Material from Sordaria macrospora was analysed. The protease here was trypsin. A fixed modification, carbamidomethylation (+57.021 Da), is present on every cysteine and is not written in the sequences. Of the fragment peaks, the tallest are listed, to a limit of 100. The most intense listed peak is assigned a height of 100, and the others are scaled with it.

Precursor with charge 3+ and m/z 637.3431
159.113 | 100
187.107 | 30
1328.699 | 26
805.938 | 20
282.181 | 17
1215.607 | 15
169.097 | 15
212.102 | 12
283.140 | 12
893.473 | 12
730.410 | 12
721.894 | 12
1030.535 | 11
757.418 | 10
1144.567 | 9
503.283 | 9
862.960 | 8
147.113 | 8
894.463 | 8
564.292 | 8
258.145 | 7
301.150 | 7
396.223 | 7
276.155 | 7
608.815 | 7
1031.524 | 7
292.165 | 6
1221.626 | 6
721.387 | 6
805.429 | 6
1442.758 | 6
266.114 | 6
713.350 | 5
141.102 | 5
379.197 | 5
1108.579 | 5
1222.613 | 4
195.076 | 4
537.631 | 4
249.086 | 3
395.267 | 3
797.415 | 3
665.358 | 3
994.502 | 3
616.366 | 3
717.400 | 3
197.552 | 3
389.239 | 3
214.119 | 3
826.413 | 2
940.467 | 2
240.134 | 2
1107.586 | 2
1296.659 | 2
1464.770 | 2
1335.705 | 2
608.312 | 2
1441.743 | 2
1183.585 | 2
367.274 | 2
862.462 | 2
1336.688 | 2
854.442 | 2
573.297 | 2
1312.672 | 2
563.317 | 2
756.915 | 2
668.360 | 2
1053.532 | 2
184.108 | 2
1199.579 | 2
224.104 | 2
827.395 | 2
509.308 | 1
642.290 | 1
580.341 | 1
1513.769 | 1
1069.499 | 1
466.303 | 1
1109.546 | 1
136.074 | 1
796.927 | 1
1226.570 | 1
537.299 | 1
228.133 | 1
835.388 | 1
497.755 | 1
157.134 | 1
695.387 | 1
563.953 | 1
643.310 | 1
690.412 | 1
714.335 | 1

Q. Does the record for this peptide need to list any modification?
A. Modifications to report: none.

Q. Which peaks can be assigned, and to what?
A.
147.113  y1
276.155  y2
389.239  y3
503.283  y4
616.366  y5
730.410  y6
893.473  y7
1030.535  y8
1144.567  y9
1215.607  y10
608.312  y10 2+
1328.699  y11
721.387  y12 2+
756.915  y13 2+
805.429  y14 2+
862.462  y15 2+
187.107  b2
301.150  b3
258.145  y2-H2O
796.927  y14-NH3 2+
169.097  b2-H2O
283.140  b3-H2O
159.113  a2
184.108  internal-NP-CO
212.102  internal-NP
214.119  internal-VN
228.133  internal-NI
282.181  internal-PAL
395.267  internal-PALL
396.223  internal-NPAL
466.303  internal-PALLA
136.074  immonium Y

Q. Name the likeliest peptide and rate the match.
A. SVNPALLANHYNINLEK, 99%

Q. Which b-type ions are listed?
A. b2 and b3.